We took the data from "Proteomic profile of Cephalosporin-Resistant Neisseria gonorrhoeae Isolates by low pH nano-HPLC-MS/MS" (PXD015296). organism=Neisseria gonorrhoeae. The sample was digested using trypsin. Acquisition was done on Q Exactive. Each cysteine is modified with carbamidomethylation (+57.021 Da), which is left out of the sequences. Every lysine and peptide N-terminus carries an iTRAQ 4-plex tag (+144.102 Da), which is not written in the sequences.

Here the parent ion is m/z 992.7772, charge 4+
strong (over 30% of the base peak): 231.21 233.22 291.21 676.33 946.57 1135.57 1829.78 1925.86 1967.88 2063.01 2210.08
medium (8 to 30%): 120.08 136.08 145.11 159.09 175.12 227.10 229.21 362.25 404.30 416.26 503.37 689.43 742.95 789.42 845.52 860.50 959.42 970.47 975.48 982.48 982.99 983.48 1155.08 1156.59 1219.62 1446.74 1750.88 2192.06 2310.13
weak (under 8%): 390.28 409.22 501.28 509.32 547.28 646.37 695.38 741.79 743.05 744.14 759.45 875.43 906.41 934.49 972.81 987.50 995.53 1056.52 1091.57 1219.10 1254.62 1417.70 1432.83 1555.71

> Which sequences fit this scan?
TTAEEIWNDTDGKVDVFVAGVGTGGTITGVGEVLK
Assignment confidence: 99%

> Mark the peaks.
120.08  Imm-F
145.11  tag ion
159.09  Imm-W
291.21  y1
404.30  y2
503.37  y3
547.28  b4
676.33  b5
689.43  y5
845.52  y7
875.43  b13²⁺
946.57  y8
1155.08  b18²⁺
1219.10  b20²⁺
2063.01  b16
2192.06  b17-H2O
2210.08  b17

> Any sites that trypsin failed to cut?
Missed cleavage count: 1; located after K13.